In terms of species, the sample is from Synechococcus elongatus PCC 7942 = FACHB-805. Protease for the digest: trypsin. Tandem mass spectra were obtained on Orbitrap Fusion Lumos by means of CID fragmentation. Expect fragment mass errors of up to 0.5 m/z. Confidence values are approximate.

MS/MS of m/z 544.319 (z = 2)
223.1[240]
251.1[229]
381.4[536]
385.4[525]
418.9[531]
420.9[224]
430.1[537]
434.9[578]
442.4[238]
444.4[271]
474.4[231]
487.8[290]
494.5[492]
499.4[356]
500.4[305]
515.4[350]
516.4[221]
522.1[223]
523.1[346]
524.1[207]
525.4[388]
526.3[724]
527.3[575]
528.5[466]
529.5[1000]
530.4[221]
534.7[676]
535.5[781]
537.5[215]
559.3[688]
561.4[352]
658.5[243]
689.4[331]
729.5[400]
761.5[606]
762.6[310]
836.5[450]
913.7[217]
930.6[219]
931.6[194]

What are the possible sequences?
1) (tmt)-LADEAIAR (probable, 95%)

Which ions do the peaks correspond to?
430.1 is y4 | 529.5 is b3 | 530.4 is b3+i | 535.5 is prec-H2O²⁺ | 559.3 is y5 | 658.5 is b4 | 729.5 is b5 | 913.7 is b7

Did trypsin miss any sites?
There are none.

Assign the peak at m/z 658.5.
The peak at m/z 658.5 is the ion b4, which here means the first 4 residues (LADE), charge 1+.

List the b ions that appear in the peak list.
b3, b4, b5 and b7.

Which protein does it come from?
Aminopeptidase N (Synpcc7942_1136, Q31P53), residues 819 to 826.